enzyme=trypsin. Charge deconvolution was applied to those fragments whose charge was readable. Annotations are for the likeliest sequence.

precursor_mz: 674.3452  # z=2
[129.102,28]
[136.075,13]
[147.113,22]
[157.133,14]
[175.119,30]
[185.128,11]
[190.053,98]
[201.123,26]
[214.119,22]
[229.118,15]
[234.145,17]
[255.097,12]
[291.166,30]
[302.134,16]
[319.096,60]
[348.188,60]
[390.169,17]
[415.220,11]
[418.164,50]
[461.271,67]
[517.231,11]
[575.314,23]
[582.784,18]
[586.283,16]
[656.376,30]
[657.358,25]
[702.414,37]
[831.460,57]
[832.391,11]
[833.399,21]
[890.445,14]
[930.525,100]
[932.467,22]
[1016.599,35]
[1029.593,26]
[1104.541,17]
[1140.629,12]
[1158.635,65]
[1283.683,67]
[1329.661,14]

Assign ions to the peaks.
129.102 -> y1-18, 147.113 -> y1, 190.053 -> b1, 201.123 -> int(EV-28), 229.118 -> int(EV), 255.097 -> b2-64, 319.096 -> b2, 390.169 -> a3, 418.164 -> b3, 517.231 -> b4, 702.414 -> y6, 831.460 -> y7, 930.525 -> y8, 1029.593 -> y9, 1140.629 -> y10-18, 1158.635 -> y10

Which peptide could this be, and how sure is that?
{"[+42.0106]-M[+15.9949]EVVEGEQLKK": "99%"}

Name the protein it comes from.
mRNA guanylyltransferase (LOC107820538, A0A1S4CMP7, Nicotiana tabacum), residues 1 to 11; the same sequence is also encoded elsewhere (other genes: 2).

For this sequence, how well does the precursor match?
The calculated m/z is 674.3449, so the error is +0.5 ppm.

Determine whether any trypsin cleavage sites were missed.
1 left uncut: after K10.